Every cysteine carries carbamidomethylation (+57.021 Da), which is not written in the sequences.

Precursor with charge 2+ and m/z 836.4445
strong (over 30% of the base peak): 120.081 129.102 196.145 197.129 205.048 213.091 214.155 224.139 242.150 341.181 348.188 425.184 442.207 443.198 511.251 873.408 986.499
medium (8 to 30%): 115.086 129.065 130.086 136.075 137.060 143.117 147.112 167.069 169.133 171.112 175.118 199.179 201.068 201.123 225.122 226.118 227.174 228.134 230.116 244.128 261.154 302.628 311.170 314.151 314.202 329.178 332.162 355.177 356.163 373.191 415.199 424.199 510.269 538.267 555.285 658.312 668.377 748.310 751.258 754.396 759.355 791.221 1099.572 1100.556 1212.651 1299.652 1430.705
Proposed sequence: QLMSLIINTFYSNK [confident]
Elemental formula: C76H122N18O22S
Theoretical neutral mass: 1670.8702 Da
Matched intensity: 58%
Bond coverage: 12 of 13
Organism: Plasmodium falciparum
Neutral mass: 1670.874 Da
Order taken from the database: Q1-L2
Peak labels: y1+ +K 147.112, y2+ +N 261.154, y3+ +S 348.188, y4+ +Y 511.251, y5+ +F 658.312, y6+ +T 759.355, y7+ +N 873.408, y8+ +I 986.499, y9+ +I 1099.572, y10+ +L 1212.651, b2+ +QL 242.150, b3+ +M 373.191, y1-H2O+ 129.102, y1-NH3+ 130.086, y2-NH3+ 244.128, b2-H2O+ 224.139, b2-NH3+ 225.122, b3-H2O+ 355.177, b3-NH3+ 356.163, b4-H2O+ 442.207, b4-NH3+ 443.198, b5-H2O+ 555.285, b6-H2O+ 668.377, a2+ 214.155, internal-LI-CO 199.179, internal-SL 201.123, internal-LI 227.174, internal-IN 228.134, internal-INT-H2O 311.170, internal-LMS-H2O 314.151, internal-INT 329.178, internal-LMS 332.162, imm. F 120.081, imm. Y 136.075

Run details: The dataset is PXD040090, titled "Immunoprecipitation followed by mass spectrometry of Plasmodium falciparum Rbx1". In terms of species, the sample is from Plasmodium falciparum 3D7. Parasite lysates (NP-40) immunoprecipitated with Myc-Trap beads; eluates stacked on SDS-PAGE, in-gel trypsin digestion; LC-MS/MS on Q Exactive HF with HCD fragmentation. Sample conditions: genotype: episomal PfRbx1-myc expression; treatment: Myc-Trap immunoprecipitation; extract: anti-Myc immunoprecipitate eluate. Enzyme used for proteolysis: trypsin. Spectra were recorded on Q Exactive HF using HCD fragmentation.